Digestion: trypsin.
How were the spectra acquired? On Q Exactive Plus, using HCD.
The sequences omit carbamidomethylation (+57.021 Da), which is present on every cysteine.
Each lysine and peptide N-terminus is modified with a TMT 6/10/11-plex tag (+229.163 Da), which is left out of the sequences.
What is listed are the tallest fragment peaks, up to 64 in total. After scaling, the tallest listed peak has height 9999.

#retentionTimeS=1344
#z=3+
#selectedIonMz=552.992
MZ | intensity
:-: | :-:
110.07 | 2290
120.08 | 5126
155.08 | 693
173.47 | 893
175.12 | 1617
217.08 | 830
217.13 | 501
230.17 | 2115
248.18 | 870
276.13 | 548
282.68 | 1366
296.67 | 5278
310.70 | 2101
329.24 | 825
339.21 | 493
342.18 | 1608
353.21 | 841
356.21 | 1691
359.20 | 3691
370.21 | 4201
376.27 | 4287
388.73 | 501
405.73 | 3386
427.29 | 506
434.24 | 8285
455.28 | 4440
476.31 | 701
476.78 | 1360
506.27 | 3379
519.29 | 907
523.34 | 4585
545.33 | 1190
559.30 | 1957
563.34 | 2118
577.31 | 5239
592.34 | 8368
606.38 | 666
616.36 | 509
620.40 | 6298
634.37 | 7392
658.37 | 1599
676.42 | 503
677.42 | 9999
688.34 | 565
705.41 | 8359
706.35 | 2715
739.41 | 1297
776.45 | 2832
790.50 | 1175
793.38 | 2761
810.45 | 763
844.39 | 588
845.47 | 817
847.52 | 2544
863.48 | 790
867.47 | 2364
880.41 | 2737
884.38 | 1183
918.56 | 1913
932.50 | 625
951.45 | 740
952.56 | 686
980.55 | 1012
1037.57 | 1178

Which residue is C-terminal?
K = lysine.

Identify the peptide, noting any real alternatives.
PQHFAGLGPFK
Conf.: 0.99
Also possible: -

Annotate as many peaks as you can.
[(110.07, "imm H"), (120.08, "imm F"), (155.08, "internal GP"), (230.17, "tag ion"), (276.13, "internal FAG"), (296.67, "b3^2"), (310.70, "y3^2"), (339.21, "y4^2"), (370.21, "b4^2"), (376.27, "y1"), (405.73, "b5^2"), (427.29, "a2"), (434.24, "b6^2"), (455.28, "b2"), (519.29, "b8^2"), (523.34, "y2"), (559.30, "b9-NH3^2"), (592.34, "b3"), (620.40, "y3"), (677.42, "y4"), (739.41, "b4"), (790.50, "y5"), (810.45, "b5"), (847.52, "y6"), (867.47, "b6"), (918.56, "y7"), (952.56, "a7"), (980.55, "b7"), (1037.57, "b8")]

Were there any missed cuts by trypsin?
Zero missed sites.

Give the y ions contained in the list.
y1, y2, y3, y4, y5, y6 and y7.